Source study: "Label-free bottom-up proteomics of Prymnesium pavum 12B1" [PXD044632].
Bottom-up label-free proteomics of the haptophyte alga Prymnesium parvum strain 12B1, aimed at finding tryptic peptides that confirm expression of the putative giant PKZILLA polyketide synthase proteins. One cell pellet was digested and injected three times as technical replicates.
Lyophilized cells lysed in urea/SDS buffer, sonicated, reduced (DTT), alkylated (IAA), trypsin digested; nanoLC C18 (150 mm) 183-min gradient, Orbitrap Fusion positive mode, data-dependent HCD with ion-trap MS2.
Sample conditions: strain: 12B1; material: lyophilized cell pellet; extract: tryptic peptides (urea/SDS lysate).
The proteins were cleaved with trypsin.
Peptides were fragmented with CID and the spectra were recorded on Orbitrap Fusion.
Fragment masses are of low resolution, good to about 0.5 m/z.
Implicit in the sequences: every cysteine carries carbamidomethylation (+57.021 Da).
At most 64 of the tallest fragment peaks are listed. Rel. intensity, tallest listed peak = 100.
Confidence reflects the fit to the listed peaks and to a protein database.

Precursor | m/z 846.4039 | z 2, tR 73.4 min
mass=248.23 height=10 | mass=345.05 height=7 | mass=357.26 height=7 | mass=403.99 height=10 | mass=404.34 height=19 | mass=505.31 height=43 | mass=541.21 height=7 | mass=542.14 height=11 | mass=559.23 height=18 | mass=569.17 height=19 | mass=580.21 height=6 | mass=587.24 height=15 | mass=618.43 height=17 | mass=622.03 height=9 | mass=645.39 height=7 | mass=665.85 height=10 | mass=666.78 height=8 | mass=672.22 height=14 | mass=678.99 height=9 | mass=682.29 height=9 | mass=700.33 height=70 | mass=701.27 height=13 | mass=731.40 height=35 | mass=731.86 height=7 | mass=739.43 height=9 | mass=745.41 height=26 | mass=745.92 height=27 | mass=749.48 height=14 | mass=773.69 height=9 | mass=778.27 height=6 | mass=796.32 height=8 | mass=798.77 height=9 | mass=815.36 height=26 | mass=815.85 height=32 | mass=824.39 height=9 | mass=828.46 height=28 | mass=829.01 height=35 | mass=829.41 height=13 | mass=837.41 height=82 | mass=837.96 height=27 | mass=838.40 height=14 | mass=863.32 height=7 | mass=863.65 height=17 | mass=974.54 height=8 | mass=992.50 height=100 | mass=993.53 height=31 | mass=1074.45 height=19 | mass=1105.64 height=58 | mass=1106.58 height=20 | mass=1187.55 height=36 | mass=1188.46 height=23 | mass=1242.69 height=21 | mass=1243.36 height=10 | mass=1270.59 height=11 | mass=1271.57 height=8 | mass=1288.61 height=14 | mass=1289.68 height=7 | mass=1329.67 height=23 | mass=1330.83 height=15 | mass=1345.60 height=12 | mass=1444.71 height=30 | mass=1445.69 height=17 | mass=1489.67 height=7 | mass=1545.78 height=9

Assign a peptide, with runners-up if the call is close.
TTCSHIENMITGVTK
Estimated confidence: 99%

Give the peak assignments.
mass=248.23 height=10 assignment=y2 | mass=345.05 height=7 assignment=b3-H2O | mass=357.26 height=7 assignment=? | mass=403.99 height=10 assignment=? | mass=404.34 height=19 assignment=y4 | mass=505.31 height=43 assignment=y5 | mass=541.21 height=7 assignment=? | mass=542.14 height=11 assignment=? | mass=559.23 height=18 assignment=a5 | mass=569.17 height=19 assignment=b5-H2O | mass=580.21 height=6 assignment=? | mass=587.24 height=15 assignment=b5 | mass=618.43 height=17 assignment=y6 | mass=622.03 height=9 assignment=y11^2 | mass=645.39 height=7 assignment=? | mass=665.85 height=10 assignment=? | mass=666.78 height=8 assignment=? | mass=672.22 height=14 assignment=? | mass=678.99 height=9 assignment=? | mass=682.29 height=9 assignment=b6-H2O | mass=700.33 height=70 assignment=b6 | mass=701.27 height=13 assignment=b6 M+1 | mass=731.40 height=35 assignment=? | mass=731.86 height=7 assignment=? | mass=739.43 height=9 assignment=? | mass=745.41 height=26 assignment=y13^2 | mass=745.92 height=27 assignment=? | mass=749.48 height=14 assignment=y7 | mass=773.69 height=9 assignment=? | mass=778.27 height=6 assignment=? | mass=796.32 height=8 assignment=? | mass=798.77 height=9 assignment=? | mass=815.36 height=26 assignment=? | mass=815.85 height=32 assignment=? | mass=824.39 height=9 assignment=? | mass=828.46 height=28 assignment=? | mass=829.01 height=35 assignment=? | mass=829.41 height=13 assignment=b7 | mass=837.41 height=82 assignment=parent-H2O^2 | mass=837.96 height=27 assignment=? | mass=838.40 height=14 assignment=? | mass=863.32 height=7 assignment=? | mass=863.65 height=17 assignment=? | mass=974.54 height=8 assignment=y9-H2O | mass=992.50 height=100 assignment=y9 | mass=993.53 height=31 assignment=y9 M+1 | mass=1074.45 height=19 assignment=b9 | mass=1105.64 height=58 assignment=y10 | mass=1106.58 height=20 assignment=y10 M+1 | mass=1187.55 height=36 assignment=b10 | mass=1188.46 height=23 assignment=b10 M+1 | mass=1242.69 height=21 assignment=y11 | mass=1243.36 height=10 assignment=? | mass=1270.59 height=11 assignment=b11-H2O | mass=1271.57 height=8 assignment=? | mass=1288.61 height=14 assignment=b11 | mass=1289.68 height=7 assignment=b11 M+1 | mass=1329.67 height=23 assignment=y12 | mass=1330.83 height=15 assignment=y12 M+1 | mass=1345.60 height=12 assignment=b12 | mass=1444.71 height=30 assignment=b13 | mass=1445.69 height=17 assignment=b13 M+1 | mass=1489.67 height=7 assignment=y13 | mass=1545.78 height=9 assignment=b14

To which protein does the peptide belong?
Large ribosomal subunit protein uL6 alpha-beta domain-containing protein (AB1Y20_003292, A0AB34JEE3), residues 70 to 84.

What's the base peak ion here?
m/z 992.50 is due to y9, that is, the last 9 residues (ENMITGVTK), charge 1+.